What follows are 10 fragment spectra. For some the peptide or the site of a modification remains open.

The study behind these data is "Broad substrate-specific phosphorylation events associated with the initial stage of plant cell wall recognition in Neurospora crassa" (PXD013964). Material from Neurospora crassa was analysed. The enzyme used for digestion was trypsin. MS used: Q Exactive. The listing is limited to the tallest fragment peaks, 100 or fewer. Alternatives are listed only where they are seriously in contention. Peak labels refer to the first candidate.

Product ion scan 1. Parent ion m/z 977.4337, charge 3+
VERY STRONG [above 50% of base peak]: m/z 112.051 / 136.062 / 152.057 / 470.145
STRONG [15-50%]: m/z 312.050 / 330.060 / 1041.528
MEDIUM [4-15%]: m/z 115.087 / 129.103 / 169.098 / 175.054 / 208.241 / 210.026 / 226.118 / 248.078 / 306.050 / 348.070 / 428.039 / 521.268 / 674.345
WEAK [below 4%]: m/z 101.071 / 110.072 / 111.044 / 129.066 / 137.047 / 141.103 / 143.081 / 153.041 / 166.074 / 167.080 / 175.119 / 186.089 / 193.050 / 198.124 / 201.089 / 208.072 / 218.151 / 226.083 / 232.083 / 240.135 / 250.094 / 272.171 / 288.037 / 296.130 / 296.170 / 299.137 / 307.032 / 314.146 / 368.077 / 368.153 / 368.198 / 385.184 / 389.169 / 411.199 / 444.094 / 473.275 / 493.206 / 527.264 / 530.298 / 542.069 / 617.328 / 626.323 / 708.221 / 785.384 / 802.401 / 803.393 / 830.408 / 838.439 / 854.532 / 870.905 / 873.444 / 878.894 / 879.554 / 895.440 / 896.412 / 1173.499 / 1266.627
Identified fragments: {"101.07": "immonium Q", "129.10": "y1-H2O", "186.09": "b2", "218.15": "y2", "296.13": "b3-H2O", "314.15": "b3", "368.15": "b4-NH3", "385.18": "b4", "473.28": "y5", "521.27": "y12++", "527.26": "b6", "530.30": "y6", "617.33": "y7", "626.32": "b7", "674.35": "y8", "785.38": "y9-NH3", "802.40": "y9", "873.44": "y10", "1041.53": "y12", "1266.63": "y14"}
Best hit: GQQAAAVS[+79.9663]ASASASGSAT[+79.9663]PQPAAQGSGPTGAK as its M+1 isotope (less likely, 35%); else GQQAAAVSAS[+79.9663]ASASGSAT[+79.9663]PQPAAQGSGPTGAK as its M+1 isotope (less likely, 15%); else GQQAAAVSASAS[+79.9663]ASGSAT[+79.9663]PQPAAQGSGPTGAK as its M+1 isotope (less likely, 10%); else GQQAAAVSASASAS[+79.9663]GSAT[+79.9663]PQPAAQGSGPTGAK as its M+1 isotope (less likely, 5%)
The doubt is over which residue is modified.

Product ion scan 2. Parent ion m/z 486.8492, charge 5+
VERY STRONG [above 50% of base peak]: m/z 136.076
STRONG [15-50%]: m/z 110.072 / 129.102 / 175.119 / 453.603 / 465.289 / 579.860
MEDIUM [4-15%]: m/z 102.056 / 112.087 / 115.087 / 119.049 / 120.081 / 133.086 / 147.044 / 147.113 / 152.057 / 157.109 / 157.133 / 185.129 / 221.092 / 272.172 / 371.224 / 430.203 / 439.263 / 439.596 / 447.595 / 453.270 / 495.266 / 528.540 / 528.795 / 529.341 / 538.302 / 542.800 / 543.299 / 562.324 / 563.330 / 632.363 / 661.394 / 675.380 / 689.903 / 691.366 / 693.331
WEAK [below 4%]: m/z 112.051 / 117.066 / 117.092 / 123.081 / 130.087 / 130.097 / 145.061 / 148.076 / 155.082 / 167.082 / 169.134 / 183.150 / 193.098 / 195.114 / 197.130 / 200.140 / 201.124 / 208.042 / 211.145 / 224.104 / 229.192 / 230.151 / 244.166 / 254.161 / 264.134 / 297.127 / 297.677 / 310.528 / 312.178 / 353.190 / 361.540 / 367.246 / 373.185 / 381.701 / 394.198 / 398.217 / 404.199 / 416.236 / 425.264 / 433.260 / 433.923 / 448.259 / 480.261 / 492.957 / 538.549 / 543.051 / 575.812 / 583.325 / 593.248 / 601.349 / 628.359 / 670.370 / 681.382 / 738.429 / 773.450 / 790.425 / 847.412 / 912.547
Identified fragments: {"102.06": "immonium E", "112.09": "immonium R-NH3", "136.08": "immonium Y", "157.11": "y1-H2O", "175.12": "y1", "193.10": "a2", "221.09": "b2", "254.16": "y2-H2O", "272.17": "y2", "310.53": "y8+++", "367.25": "internal PIR", "373.19": "internal SER", "430.20": "internal GSER", "465.29": "y8++", "480.26": "internal ERPP", "529.34": "y9++", "563.33": "y5", "579.86": "y10++", "661.39": "y11++", "689.90": "y12++", "738.43": "y13++", "912.55": "y8-NH3"}
Best hit: YGSERPPS[+79.9663]PGYTKPIRPPPPR as its M+1 isotope (highly likely, 85%); else YGS[+79.9663]ERPPSPGYTKPIRPPPPR as its M+1 isotope (less likely, 15%)
The doubt is over which residue is modified.
Cleavages seen: 10 of 20

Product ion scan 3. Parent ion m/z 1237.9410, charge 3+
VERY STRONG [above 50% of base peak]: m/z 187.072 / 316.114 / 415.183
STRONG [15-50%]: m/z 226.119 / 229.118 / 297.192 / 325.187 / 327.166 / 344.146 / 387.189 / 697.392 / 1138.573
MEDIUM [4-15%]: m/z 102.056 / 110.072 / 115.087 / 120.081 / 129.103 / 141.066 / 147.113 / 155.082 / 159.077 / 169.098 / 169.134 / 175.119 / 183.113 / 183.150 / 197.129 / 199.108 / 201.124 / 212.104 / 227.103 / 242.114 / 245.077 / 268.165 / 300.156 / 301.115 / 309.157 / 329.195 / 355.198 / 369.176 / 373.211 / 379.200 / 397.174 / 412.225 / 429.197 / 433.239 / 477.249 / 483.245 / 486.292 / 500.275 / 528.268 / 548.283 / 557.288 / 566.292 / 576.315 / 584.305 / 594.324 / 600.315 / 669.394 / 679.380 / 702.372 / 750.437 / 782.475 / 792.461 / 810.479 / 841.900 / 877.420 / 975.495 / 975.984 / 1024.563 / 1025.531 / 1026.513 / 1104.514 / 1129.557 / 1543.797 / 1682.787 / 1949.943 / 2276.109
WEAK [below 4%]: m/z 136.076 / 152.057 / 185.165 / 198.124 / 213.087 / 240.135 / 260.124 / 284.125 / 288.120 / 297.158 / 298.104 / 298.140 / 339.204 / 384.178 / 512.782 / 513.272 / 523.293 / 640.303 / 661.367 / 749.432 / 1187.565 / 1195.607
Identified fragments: {"102.06": "immonium E", "129.10": "y1-H2O", "147.11": "y1", "159.08": "a2", "187.07": "b2", "226.12": "internal PGA", "242.11": "internal STA-H2O", "260.12": "internal STA", "268.17": "internal IPG", "288.12": "a3", "298.10": "b3-H2O", "298.14": "internal APE", "309.16": "internal PQT-H2O", "316.11": "b3", "325.19": "internal PGAV", "327.17": "internal PQT", "339.20": "internal LPQ", "344.15": "internal DEV", "373.21": "internal STAL", "387.19": "a4", "397.17": "b4-H2O", "415.18": "b4", "433.24": "y4", "500.28": "a5", "512.78": "y10-H3PO4++", "528.27": "b5", "594.32": "internal PQTPVA", "702.37": "y7", "841.90": "y16-H3PO4++", "877.42": "y17-H3PO4++", "975.50": "y19-H3PO4++", "1024.56": "y10-H3PO4", "1104.51": "y10-H2O", "1138.57": "y22-H3PO4++", "1187.57": "y22++", "1682.79": "y16-H3PO4", "1949.94": "y19-H3PO4", "2276.11": "y22-H3PO4"}
Best hit: ADEVIPGAVSTALLPQTPVAPESESEPS[+79.9663]RPATATNK as its M+1 isotope (more likely than not, 70%); else ADEVIPGAVSTALLPQTPVAPESESEPSRPAT[+79.9663]ATNK as its M+1 isotope (less likely, 10%); else ADEVIPGAVSTALLPQTPVAPESES[+79.9663]EPSRPATATNK as its M+1 isotope (less likely, 5%)
The doubt is over which residue is modified.

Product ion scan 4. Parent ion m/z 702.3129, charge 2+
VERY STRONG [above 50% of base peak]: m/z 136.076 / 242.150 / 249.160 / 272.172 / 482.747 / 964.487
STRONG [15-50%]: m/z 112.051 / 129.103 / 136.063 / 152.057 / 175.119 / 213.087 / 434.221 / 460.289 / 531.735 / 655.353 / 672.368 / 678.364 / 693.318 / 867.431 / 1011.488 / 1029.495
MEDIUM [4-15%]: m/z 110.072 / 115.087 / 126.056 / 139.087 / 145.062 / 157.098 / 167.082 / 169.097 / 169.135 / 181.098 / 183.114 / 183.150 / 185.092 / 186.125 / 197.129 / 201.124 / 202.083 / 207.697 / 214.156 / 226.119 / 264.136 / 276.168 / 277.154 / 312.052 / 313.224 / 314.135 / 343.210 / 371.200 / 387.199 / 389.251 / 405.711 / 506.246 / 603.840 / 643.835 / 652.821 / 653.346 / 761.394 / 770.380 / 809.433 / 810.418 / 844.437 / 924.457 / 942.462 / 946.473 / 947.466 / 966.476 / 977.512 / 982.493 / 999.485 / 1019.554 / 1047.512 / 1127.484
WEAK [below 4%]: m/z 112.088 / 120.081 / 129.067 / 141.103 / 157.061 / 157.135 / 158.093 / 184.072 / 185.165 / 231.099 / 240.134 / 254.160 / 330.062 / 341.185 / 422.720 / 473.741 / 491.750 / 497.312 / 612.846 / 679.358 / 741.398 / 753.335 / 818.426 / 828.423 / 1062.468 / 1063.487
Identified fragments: {"112.09": "immonium R-NH3", "136.08": "immonium Y", "158.09": "y1-NH3", "175.12": "y1", "184.07": "internal SGG-H2O", "202.08": "internal SGG", "249.16": "a2", "276.17": "y2", "277.15": "b2", "371.20": "y7-H3PO4++", "389.25": "y3", "460.29": "y4", "672.37": "y6", "741.40": "y7-H3PO4", "828.42": "y8-H3PO4", "942.46": "y10-H3PO4", "1029.50": "y11-H3PO4", "1127.48": "y11"}
Best hit: YISGGSS[+79.9663]PDALTR (highly likely, 85%); else YISGGS[+79.9663]SPDALTR (less likely, 10%); else YIS[+79.9663]GGSSPDALTR (less likely, 5%)
The doubt is over which residue is modified.
Precursor error: -1.2 ppm
Cleavages seen: 6 of 12

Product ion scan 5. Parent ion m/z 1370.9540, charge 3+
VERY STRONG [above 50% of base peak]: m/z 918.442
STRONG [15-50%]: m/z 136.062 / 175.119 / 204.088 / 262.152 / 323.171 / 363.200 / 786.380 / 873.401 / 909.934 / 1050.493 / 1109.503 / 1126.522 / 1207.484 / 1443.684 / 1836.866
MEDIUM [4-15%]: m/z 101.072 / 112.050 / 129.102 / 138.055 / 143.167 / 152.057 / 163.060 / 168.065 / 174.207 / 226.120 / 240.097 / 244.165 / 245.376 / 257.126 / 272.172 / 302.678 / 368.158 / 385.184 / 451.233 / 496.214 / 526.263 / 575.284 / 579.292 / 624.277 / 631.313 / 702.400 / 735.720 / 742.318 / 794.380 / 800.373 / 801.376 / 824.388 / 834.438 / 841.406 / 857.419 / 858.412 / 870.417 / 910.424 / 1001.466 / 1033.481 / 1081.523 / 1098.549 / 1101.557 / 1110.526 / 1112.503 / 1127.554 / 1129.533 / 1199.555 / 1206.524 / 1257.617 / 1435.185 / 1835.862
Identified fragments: {"101.07": "a1", "175.12": "y1", "226.12": "internal PQ", "257.13": "internal QQ", "262.15": "y2", "323.17": "internal PPQ", "363.20": "y3", "385.18": "y6-NH3++", "451.23": "internal QQPP", "526.26": "y4", "579.29": "internal PPQQQ", "786.38": "y6", "873.40": "y7", "909.93": "y15-NH3++", "918.44": "y15++", "1001.47": "y8", "1110.53": "y18++", "1112.50": "y9-NH3", "1126.52": "b10-H3PO4", "1129.53": "y9", "1207.48": "b10-NH3", "1835.86": "y15", "1836.87": "y15 M+1"}
Best hit: QS[+79.9663]PTRPNEYAPPQSQQQQQPPQQQQQQSPYYTSR as its M+2 isotope (more likely than not, 75%); else QSPT[+79.9663]RPNEYAPPQSQQQQQPPQQQQQQSPYYTSR as its M+2 isotope (less likely, 10%)
The doubt is over which residue is modified.

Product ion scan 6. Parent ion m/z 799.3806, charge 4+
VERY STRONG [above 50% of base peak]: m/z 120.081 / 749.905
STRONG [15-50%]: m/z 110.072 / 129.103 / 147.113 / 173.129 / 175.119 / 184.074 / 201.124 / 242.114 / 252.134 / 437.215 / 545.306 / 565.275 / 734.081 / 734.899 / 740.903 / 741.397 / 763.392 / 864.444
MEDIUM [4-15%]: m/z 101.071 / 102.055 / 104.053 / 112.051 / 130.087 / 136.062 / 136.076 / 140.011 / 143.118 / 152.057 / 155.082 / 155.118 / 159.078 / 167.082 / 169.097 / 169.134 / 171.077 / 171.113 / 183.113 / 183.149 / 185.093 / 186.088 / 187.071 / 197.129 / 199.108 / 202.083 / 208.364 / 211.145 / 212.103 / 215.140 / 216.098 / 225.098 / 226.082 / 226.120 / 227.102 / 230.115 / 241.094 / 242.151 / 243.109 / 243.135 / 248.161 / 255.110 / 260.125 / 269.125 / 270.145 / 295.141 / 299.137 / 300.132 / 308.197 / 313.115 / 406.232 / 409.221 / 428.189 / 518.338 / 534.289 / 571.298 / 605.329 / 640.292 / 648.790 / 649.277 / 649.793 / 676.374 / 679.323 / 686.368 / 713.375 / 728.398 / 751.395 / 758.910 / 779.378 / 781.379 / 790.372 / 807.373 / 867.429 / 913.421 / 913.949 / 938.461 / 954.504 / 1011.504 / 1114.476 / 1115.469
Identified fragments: {"101.07": "immonium Q", "104.05": "immonium M", "120.08": "immonium F", "129.10": "y1-H2O", "130.09": "y1-NH3", "147.11": "y1", "212.10": "internal GGP", "230.12": "internal SAA", "241.09": "b4-H3PO4", "242.11": "internal TSA-H2O", "243.11": "internal QGG", "248.16": "y2", "252.13": "internal GPP", "260.13": "internal TSA", "269.13": "internal GGGP", "300.13": "internal GGQG", "308.20": "internal PPL", "406.23": "y4", "437.22": "b6-H3PO4", "518.34": "internal PPPLL", "534.29": "y5", "565.28": "b7-H3PO4", "605.33": "y6", "676.37": "y7", "679.32": "b9-H3PO4", "763.39": "y8", "807.37": "b10-H3PO4", "864.44": "y9", "1011.50": "y10"}
Best hit: GGGS[+79.9663]PVQGGQGQGGGPPPLLMANSFTSAAQGTTK as its M+2 isotope (highly likely, 85%)
Cleavages seen: 9 of 33

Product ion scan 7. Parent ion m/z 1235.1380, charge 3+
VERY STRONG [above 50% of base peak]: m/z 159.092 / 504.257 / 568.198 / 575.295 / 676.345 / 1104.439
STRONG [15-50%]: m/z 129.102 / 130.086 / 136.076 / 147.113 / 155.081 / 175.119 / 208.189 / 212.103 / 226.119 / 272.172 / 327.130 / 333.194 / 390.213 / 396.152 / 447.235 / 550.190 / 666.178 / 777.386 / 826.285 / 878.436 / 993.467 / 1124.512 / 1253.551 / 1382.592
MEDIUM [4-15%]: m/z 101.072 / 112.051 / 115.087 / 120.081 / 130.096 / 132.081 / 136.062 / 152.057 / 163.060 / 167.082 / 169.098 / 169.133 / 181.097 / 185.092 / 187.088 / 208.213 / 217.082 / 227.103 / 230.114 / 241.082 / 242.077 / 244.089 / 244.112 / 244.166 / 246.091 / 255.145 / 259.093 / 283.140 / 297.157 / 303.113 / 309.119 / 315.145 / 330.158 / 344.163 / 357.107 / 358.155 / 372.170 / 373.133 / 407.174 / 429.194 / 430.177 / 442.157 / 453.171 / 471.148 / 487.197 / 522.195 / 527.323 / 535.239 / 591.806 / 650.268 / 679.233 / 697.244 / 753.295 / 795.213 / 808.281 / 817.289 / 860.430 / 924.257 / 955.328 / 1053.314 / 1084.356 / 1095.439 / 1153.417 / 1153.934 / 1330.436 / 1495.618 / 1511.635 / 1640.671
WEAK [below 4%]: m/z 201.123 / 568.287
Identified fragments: {"101.07": "immonium Q", "129.10": "y1-H2O", "130.09": "y1-NH3", "136.08": "immonium Y", "147.11": "y1", "155.08": "internal PG", "159.09": "immonium W", "212.10": "internal PGG", "217.08": "internal ES", "230.11": "internal TAG", "241.08": "internal EE-H2O", "246.09": "internal NM", "259.09": "internal EE", "303.11": "internal NMG", "315.15": "internal WQ", "327.13": "internal PGGD", "330.16": "y7-NH3++", "333.19": "y2", "372.17": "internal GWQ", "373.13": "internal QDE", "390.21": "y3", "407.17": "b3", "447.24": "y4", "487.20": "internal GWQD", "504.26": "y5", "535.24": "b4", "575.30": "y6", "650.27": "b5", "676.35": "y7", "777.39": "y8", "860.43": "y9-H2O", "878.44": "y9", "993.47": "y10", "1104.44": "y22-H3PO4++", "1124.51": "y11", "1153.42": "y22++", "1253.55": "y12", "1382.59": "y13", "1511.64": "y14", "1640.67": "y15"}
Best hit: YGWQDESENMGVPGGDS[+79.9663]GDEEEEMDTTTAGGGWK as its M+2 isotope (highly likely, 95%)
Cleavages seen: 19 of 33

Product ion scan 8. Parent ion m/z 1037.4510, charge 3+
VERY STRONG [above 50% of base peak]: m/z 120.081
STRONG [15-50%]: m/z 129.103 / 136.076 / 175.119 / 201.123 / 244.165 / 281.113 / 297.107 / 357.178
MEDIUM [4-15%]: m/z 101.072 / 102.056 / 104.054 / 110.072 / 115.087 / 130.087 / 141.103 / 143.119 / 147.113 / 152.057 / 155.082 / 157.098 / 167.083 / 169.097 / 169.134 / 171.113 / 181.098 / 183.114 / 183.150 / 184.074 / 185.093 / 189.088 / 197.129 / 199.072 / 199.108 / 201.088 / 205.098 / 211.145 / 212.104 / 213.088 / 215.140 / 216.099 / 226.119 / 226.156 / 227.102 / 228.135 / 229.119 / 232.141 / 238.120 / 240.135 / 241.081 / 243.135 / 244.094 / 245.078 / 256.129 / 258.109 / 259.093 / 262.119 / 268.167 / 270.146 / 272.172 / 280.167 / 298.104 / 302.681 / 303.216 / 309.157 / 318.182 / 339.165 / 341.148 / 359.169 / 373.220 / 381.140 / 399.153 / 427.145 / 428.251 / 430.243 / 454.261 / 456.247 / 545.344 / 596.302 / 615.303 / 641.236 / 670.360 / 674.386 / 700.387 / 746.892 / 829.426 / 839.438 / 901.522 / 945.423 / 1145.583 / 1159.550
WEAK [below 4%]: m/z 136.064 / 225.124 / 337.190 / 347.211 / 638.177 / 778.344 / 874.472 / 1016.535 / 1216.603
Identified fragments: {"101.07": "immonium Q", "102.06": "immonium E", "120.08": "immonium F", "129.10": "y1-H2O", "130.09": "y1-NH3", "147.11": "y1", "189.09": "b2", "268.17": "internal PVA", "270.15": "b3-H2O", "303.22": "y2", "357.18": "b4-H3PO4", "456.25": "b5-H3PO4", "545.34": "y4", "674.39": "y5", "901.52": "y7", "1016.54": "y8", "1145.58": "y9", "1159.55": "y20++"}
Best hit: TSVS[+79.9663]VGT[+79.9663]PVADQFADEEAEDQVEELRK as its M+1 isotope (more likely than not, 80%); else T[+79.9663]SVSVGT[+79.9663]PVADQFADEEAEDQVEELRK as its M+1 isotope (less likely, 5%); else TS[+79.9663]VSVGT[+79.9663]PVADQFADEEAEDQVEELRK as its M+1 isotope (less likely, 5%)
The doubt is over which residue is modified.

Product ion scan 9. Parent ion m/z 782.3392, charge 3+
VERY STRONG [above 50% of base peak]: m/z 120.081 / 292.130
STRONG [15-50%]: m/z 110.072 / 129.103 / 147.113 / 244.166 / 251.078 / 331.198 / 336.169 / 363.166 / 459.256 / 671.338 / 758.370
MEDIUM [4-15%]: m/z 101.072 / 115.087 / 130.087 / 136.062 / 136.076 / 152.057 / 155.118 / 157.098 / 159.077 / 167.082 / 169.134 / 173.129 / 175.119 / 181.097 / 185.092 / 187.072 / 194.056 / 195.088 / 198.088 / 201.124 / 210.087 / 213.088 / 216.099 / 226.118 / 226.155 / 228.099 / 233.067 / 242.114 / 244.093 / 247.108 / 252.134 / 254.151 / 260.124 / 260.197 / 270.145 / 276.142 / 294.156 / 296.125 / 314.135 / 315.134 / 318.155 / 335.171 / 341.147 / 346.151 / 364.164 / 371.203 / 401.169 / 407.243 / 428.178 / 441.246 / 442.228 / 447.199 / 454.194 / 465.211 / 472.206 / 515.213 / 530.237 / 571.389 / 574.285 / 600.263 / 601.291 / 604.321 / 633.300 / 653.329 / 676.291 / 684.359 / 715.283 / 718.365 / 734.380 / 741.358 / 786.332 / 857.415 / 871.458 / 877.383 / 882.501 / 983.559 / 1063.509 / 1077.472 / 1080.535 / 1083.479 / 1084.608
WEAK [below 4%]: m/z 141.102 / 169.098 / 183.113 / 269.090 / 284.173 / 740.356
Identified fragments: {"101.07": "immonium Q", "120.08": "immonium F", "129.10": "y1-H2O", "130.09": "y1-NH3", "141.10": "internal AP-CO", "147.11": "y1", "157.10": "y3-H2O++", "159.08": "internal SA", "167.08": "internal PS-H2O", "169.10": "internal AP", "173.13": "internal LS-CO", "183.11": "internal LS-H2O", "185.09": "internal PS", "187.07": "internal DA", "198.09": "internal QS-H2O", "201.12": "internal LS", "213.09": "internal PD", "216.10": "internal QS", "226.16": "y2-H2O", "244.09": "internal QD", "244.17": "y2", "292.13": "b3", "296.13": "internal PSE-H2O", "314.14": "internal PSE", "331.20": "y3", "335.17": "a4", "336.17": "y6++", "341.15": "internal PDQ", "363.17": "b4", "401.17": "internal PSES", "428.18": "internal SPDQ", "441.25": "y4-H2O", "442.23": "y4-NH3", "459.26": "y4", "472.21": "internal PSESA", "574.29": "y5", "600.26": "internal PSESAQ", "653.33": "y6-H2O", "671.34": "y6", "676.29": "b7", "740.36": "y7-H2O", "741.36": "y7-H2O M+1", "758.37": "y7", "871.46": "y8"}
Best hit: SGFAPSESAQDAS[+79.9663]SALSPDQSPK as its M+1 isotope (about even, 50%); else SGFAPSESAQDASS[+79.9663]ALSPDQSPK as its M+1 isotope (less likely, 35%); else SGFAPSES[+79.9663]AQDASSALSPDQSPK as its M+1 isotope (less likely, 10%)
The doubt is over which residue is modified.

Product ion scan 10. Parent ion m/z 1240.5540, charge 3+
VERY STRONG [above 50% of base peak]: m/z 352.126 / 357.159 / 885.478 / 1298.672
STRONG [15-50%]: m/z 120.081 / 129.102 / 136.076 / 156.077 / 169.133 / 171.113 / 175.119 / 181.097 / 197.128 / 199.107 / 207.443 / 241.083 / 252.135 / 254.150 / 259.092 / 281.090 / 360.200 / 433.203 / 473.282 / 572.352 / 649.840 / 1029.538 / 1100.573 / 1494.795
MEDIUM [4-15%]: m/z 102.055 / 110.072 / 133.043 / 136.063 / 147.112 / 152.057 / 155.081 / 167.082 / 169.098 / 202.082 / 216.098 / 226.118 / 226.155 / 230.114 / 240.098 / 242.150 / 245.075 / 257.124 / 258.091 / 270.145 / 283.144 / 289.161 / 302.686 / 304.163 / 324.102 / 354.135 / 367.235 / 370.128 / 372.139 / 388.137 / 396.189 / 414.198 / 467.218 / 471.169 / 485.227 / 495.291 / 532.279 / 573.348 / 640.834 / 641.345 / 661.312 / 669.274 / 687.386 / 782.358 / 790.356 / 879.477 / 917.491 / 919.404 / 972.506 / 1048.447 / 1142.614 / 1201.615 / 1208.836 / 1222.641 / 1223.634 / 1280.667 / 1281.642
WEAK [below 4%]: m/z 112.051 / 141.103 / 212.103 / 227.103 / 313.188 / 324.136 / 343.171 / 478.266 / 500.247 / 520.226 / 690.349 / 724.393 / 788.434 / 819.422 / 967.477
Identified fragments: {"102.06": "immonium E", "120.08": "immonium F", "133.04": "immonium C(cam)", "136.08": "immonium Y", "169.13": "internal PV-CO", "171.11": "internal PT-CO", "175.12": "y1", "181.10": "internal PT-H2O", "197.13": "internal PV", "199.11": "internal PT", "202.08": "internal NS", "212.10": "internal TAG-H2O", "216.10": "internal AGS", "230.11": "internal TAG", "242.15": "internal LQ", "252.14": "internal PTA-H2O", "254.15": "b3-H3PO4", "257.12": "internal QQ", "258.09": "internal C[+57.0215]P", "270.15": "internal PTA", "281.09": "b2", "289.16": "y2", "313.19": "internal ALQ", "324.10": "internal YC[+57.0215]", "324.14": "a3", "343.17": "y3-NH3", "352.13": "b3", "357.16": "internal C[+57.0215]PV", "360.20": "y3", "367.24": "b4-H3PO4", "414.20": "internal PTAGS", "471.17": "internal FYC[+57.0215]", "473.28": "y4", "495.29": "b5-H3PO4", "520.23": "internal YC[+57.0215]PV", "572.35": "y5", "640.83": "y13-H2O++", "649.84": "y13++", "687.39": "y6", "788.43": "y7", "885.48": "y8", "972.51": "y9", "1029.54": "y10", "1100.57": "y11", "1201.62": "y12", "1280.67": "y13-H2O", "1281.64": "y13-NH3", "1298.67": "y13", "1494.80": "y15"}
Best hit: S[+79.9663]LALQQNSDQEGMNSAFYC[+57.0215]PVPTAGSPTDVLANR as its M+1 isotope (more likely than not, 70%); else S[+79.9663]LALQQN[+0.9840]SDQEGMNSAFYC[+57.0215]PVPTAGSPTDVLANR (less likely, 10%); else S[+79.9663]LALQQNSDQEGMN[+0.9840]SAFYC[+57.0215]PVPTAGSPTDVLANR (less likely, 10%)
Either deamidation, or the instrument picked a heavier isotope.